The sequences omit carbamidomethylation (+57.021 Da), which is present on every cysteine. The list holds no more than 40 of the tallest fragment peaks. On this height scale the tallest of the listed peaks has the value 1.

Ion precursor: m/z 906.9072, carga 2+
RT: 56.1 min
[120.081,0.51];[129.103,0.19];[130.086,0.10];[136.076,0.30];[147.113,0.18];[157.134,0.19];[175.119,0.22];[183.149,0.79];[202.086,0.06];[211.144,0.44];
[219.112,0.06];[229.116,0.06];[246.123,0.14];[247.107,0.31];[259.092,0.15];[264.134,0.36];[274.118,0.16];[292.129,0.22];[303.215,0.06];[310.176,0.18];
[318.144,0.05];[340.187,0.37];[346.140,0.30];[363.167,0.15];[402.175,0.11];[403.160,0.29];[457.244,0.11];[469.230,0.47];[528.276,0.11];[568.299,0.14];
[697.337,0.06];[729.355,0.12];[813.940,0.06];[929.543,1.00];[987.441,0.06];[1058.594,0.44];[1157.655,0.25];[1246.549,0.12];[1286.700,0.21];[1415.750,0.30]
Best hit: QYAGFSTAEESNAFYK (0.99)
Formula: C82H113N19O28
Monoisotopic mass: 1811.8002 Da
Share of listed intensity explained: 38%
Backbone bonds with an ion: 9 of 15
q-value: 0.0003
From protein: Methylmalonyl-CoA mutase alpha/beta chain catalytic domain-containing protein (PTTT1_LOCUS54009, A0A8J9XDD7)
Position in protein: 51-66
Matched peaks:
immonium F	120.081
a2	264.134
immonium Y	136.076
b3-NH3	346.140
b4-NH3	403.160
b2	292.129
y1-H2O	129.103
y1	147.113
y2	310.176
b2-H2O	274.118
b3	363.167
y6	729.355
y11	1246.549
b4-H2O	402.175
y3	457.244
y4	528.276
y1-NH3	130.086
y8	987.441

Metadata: Sample species: Phaeodactylum tricornutum. Sample details: strain: Pt1 CCMP2561; material: cells; time: 7 days. The protease used was trypsin. Setup: Q Exactive HF, HCD.